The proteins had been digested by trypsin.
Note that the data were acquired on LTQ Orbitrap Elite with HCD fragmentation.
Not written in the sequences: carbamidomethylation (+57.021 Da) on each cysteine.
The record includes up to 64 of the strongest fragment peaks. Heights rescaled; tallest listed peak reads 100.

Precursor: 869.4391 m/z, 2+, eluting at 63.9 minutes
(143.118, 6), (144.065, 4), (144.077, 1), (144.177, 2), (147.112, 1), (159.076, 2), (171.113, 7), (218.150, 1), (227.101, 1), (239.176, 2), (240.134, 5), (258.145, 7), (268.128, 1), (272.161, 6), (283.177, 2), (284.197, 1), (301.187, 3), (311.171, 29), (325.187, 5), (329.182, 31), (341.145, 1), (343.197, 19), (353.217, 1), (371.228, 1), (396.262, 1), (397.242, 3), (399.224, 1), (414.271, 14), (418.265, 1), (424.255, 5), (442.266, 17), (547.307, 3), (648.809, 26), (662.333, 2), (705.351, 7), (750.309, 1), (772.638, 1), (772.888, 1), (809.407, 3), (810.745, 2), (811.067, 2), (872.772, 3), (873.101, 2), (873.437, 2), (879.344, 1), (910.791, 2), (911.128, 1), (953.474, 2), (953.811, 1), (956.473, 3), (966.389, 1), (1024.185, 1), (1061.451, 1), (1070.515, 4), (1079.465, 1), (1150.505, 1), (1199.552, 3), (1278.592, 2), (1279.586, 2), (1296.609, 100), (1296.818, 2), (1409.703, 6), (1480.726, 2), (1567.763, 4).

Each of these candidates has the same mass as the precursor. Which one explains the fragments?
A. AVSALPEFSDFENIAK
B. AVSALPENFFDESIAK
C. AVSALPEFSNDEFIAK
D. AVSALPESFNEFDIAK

B, i.e. AVSALPENFFDESIAK.

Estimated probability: 0.99
Annotation:
mz,ion
147.112,y1 +K
218.150,y2 +A
418.265,y4 +SI
547.307,y5 +E
662.333,y6 +D
809.407,y7 +F
956.473,y8 +F
1070.515,y9 +N
1199.552,y10 +E
1296.609,y11 +P
648.809,y11^2+
1409.703,y12 +L
705.351,y12^2+
1480.726,y13 +A
1567.763,y14 +S
171.113,b2 +AV
258.145,b3 +S
329.182,b4 +A
442.266,b5 +L
1278.592,y11-18
1279.586,y11-17
240.134,b3-18
311.171,b4-18
424.255,b5-18
143.118,a2
301.187,a4
414.271,a5
159.076,int SA
227.101,int PE
272.161,int SAL
341.145,int PEN
371.228,int VSAL
750.309,int PENFFD